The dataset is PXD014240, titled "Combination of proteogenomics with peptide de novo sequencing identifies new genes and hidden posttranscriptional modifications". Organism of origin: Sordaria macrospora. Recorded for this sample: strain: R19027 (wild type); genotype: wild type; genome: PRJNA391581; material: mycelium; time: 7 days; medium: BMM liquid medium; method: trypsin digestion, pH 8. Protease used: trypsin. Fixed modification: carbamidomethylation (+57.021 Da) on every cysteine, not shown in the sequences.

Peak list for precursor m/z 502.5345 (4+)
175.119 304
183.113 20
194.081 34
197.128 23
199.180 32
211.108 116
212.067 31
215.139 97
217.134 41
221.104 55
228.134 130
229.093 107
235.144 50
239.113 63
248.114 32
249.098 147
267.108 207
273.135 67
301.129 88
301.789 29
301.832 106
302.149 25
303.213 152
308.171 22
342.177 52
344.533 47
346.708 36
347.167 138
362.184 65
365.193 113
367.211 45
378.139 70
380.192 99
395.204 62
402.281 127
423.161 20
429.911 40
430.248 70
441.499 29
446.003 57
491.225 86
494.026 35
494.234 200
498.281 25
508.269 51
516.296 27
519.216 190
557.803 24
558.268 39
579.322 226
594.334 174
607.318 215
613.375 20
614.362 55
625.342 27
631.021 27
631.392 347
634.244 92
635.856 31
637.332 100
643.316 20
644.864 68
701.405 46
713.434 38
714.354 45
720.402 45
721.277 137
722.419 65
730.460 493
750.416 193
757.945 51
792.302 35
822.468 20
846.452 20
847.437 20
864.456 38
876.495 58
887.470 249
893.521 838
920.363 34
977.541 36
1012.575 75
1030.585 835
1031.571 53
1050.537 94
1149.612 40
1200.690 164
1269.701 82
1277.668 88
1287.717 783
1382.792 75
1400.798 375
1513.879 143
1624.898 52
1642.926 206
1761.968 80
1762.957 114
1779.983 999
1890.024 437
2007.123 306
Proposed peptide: VQHEILSGLHYVQTVKR 99%
Formula: C90H147N27O25
Monoisotopic mass: 2006.1061 Da
Mass error: +1.4 ppm
Explained intensity: 74%
Backbone bonds with an ion: 14 of 16
From protein: Rho GDP-dissociation inhibitor (SMACR_04679, A0A8S8ZS16)
Peak assignments: 175.12 -> y1; 303.21 -> y2; 402.28 -> y3; 631.39 -> y5; 730.46 -> y6; 893.52 -> y7; 1030.59 -> y8; 1200.69 -> y10; 1287.72 -> y11; 429.91 -> y11³⁺; 1400.80 -> y12; 1513.88 -> y13; 1642.93 -> y14; 1779.98 -> y15; 228.13 -> b2; 365.19 -> b3; 494.23 -> b4; 607.32 -> b5; 720.40 -> b6; 864.46 -> b8; 977.54 -> b9; 557.80 -> b10²⁺; 1277.67 -> b11; 613.38 -> y5-H2O; 614.36 -> y5-NH3; 713.43 -> y6-NH3; 876.50 -> y7-NH3; 1012.58 -> y8-H2O; 1269.70 -> y11-H2O; 1382.79 -> y12-H2O; 1761.97 -> y15-H2O; 1762.96 -> y15-NH3; 1890.02 -> y16-H2O; 211.11 -> b2-NH3; 846.45 -> b8-H2O; 847.44 -> b8-NH3; 579.32 -> a5; 498.28 -> precursor-NH3⁴⁺; 2007.12 -> precursor; 239.11 -> internal-HE-CO; 249.10 -> internal-HE-H2O; 267.11 -> internal-HE; 273.14 -> internal-HY-CO; 301.13 -> internal-HY; 308.17 -> internal-GLH; 362.18 -> internal-HEI-H2O; 380.19 -> internal-HEI; 395.20 -> internal-SGLH
Probably co-isolated: NNIPFGAASDGDGDR, charge 3, m/z 502.56; its peaks: 229.09 -> b2; 342.18 -> b3; 347.17 -> y3; 519.22 -> y5; 634.24 -> y6; 643.32 -> b6; 714.35 -> b7; 721.28 -> y7; 920.36 -> y10